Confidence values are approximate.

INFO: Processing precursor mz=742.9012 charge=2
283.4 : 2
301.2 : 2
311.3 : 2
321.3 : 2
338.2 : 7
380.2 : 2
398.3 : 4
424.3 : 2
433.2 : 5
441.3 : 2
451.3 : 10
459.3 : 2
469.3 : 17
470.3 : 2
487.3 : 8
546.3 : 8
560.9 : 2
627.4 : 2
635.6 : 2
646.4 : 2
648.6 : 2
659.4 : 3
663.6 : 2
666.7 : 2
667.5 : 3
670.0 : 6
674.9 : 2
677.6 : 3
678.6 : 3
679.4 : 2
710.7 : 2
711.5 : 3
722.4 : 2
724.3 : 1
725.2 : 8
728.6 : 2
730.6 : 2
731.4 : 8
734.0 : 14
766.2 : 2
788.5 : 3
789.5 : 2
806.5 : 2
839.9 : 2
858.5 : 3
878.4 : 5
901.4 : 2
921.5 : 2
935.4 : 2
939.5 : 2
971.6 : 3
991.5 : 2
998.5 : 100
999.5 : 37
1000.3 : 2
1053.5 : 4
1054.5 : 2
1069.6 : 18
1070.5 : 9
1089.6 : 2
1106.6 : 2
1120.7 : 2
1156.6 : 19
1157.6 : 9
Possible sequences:
* AGSLSAPIEIIEER - 99%
Monoisotopic mass: 1483.7882 Da; Matched intensity: 71%; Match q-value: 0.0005; Measured neutral mass: 1483.788 Da; Residues whose order the peaks leave open: A1-L4, E12-R14
Peak labels:
283.4 : 2 unassigned
301.2 : 2 a4+
311.3 : 2 b4-H2O+
321.3 : 2 unassigned
338.2 : 7 unassigned
380.2 : 2 unassigned
398.3 : 4 b5-H2O+
424.3 : 2 unassigned
433.2 : 5 y3+
441.3 : 2 unassigned
451.3 : 10 y7++
459.3 : 2 unassigned
469.3 : 17 b6-H2O+
470.3 : 2 unassigned
487.3 : 8 b6+
546.3 : 8 y4+
560.9 : 2 unassigned
627.4 : 2 unassigned
635.6 : 2 unassigned
646.4 : 2 unassigned
648.6 : 2 unassigned
659.4 : 3 y5+
663.6 : 2 unassigned
666.7 : 2 unassigned
667.5 : 3 unassigned
670.0 : 6 unassigned
674.9 : 2 unassigned
677.6 : 3 unassigned
678.6 : 3 unassigned
679.4 : 2 unassigned
710.7 : 2 unassigned
711.5 : 3 unassigned
722.4 : 2 unassigned
724.3 : 1 unassigned
725.2 : 8 unassigned
728.6 : 2 unassigned
730.6 : 2 unassigned
731.4 : 8 unassigned
734.0 : 14 precursor-H2O++
766.2 : 2 unassigned
788.5 : 3 y6+
789.5 : 2 y6+ 13C
806.5 : 2 unassigned
839.9 : 2 unassigned
858.5 : 3 unassigned
878.4 : 5 unassigned
901.4 : 2 unassigned
921.5 : 2 b10-H2O+
935.4 : 2 unassigned
939.5 : 2 b10+
971.6 : 3 unassigned
991.5 : 2 unassigned
998.5 : 100 y8+
999.5 : 37 y8+ 13C
1000.3 : 2 unassigned
1053.5 : 4 unassigned
1054.5 : 2 unassigned
1069.6 : 18 y9+
1070.5 : 9 y9+ 13C
1089.6 : 2 unassigned
1106.6 : 2 unassigned
1120.7 : 2 unassigned
1156.6 : 19 y10+
1157.6 : 9 y10+ 13C

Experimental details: The study covers Bathymodiolus thermophilus and Bathymodiolus azoricus. Sample conditions: material: gill tissue. Protein cleavage by trypsin. Low-resolution MS/MS; allow 0.5 m/z on fragment masses.